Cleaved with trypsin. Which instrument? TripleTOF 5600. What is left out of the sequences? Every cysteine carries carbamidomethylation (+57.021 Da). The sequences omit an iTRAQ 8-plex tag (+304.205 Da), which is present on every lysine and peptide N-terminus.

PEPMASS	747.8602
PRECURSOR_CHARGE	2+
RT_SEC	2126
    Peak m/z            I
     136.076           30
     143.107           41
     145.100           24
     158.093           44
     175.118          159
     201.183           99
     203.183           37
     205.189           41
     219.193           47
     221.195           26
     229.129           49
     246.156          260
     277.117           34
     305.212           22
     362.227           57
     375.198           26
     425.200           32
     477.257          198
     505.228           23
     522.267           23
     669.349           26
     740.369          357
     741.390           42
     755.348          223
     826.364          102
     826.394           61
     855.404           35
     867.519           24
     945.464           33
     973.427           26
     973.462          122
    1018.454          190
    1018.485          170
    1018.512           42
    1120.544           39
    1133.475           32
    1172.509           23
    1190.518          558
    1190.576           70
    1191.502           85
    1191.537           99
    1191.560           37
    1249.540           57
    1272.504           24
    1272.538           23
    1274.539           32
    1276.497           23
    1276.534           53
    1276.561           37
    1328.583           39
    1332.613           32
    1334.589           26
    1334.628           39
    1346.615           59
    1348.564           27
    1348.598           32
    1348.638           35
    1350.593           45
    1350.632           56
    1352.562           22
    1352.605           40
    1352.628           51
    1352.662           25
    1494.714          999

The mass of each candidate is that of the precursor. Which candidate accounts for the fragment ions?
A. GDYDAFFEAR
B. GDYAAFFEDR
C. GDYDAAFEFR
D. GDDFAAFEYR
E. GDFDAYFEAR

Best fit: A
Matched b and y ions stand at 13 for A, 5 for B, 8 for C, 4 for D and 9 for E.

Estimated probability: 0.99
Annotated peaks: 136.076 Imm-Y | 158.093 y1-NH3 | 175.118 y1 | 229.129 y2-NH3 | 246.156 y2 | 305.212 cleaved tag | 375.198 y3 | 477.257 b2 | 522.267 y4 | 740.369 y6 | 755.348 b4 | 826.394 b5 | 855.404 y7 | 945.464 a6 | 973.462 b6 | 1018.454 y8 | 1120.544 b7 | 1133.475 y9 | 1494.714 precursor